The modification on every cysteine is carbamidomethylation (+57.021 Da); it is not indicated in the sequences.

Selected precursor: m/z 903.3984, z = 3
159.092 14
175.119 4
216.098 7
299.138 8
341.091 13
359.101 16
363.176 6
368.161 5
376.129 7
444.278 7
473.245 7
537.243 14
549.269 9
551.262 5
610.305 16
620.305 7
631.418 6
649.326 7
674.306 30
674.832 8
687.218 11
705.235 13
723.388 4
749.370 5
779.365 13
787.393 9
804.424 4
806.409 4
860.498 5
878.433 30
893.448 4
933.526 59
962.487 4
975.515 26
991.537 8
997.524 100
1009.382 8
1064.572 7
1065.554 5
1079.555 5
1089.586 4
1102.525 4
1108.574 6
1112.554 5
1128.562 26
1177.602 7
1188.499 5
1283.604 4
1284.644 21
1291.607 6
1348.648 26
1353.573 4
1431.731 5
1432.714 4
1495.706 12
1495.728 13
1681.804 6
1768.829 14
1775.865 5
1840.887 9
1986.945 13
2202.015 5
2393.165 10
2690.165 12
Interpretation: QSCMNTFASWFGYMPLIHSQM[Oxidation]R 0.99
Mods: oxidation on M21
Elemental formula: C119H174N32O33S4
Monoisotopic mass: 2707.1804 Da
Precursor error: -2.6 ppm
Cleavages seen: 15 of 21
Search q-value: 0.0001
Source protein: Exostosin-1 (EXT1, Q16394)
Measured neutral mass: 2707.173 Da
Order not shown by the fragments: Q1-S2, N5-T6, F7-A8, P15-L16, S19-M21
Fragment annotation: 159.09 -> W immonium | 175.12 -> y1 | 216.10 -> b2 | 359.10 -> b3-NH3 | 368.16 -> FGY internal | 376.13 -> b3 | 473.25 -> y4-CH4SO | 537.24 -> y4 | 610.31 -> y5-CH4SO | 674.31 -> y5 | 674.83 -> y11++ | 705.24 -> b6-NH3 | 723.39 -> y6-CH4SO | 787.39 -> y6 | 933.53 -> y8-CH4SO | 997.52 -> y8 | 1009.38 -> b9-H2O | 1064.57 -> y9-CH4SO | 1128.56 -> y9 | 1284.64 -> y11-CH4SO | 1291.61 -> y10 | 1348.65 -> y11 | 1495.73 -> y12 | 1681.80 -> y13 | 1768.83 -> y14 | 1775.87 -> y15-CH4SO | 1986.95 -> y16 | 2202.02 -> y18

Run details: organism=Homo sapiens. Sample details: material: kidney glomeruli (laser-microdissected, FFPE biopsy); clinical group: membranous nephropathy. The protease used was trypsin. Spectrometer: Q Exactive.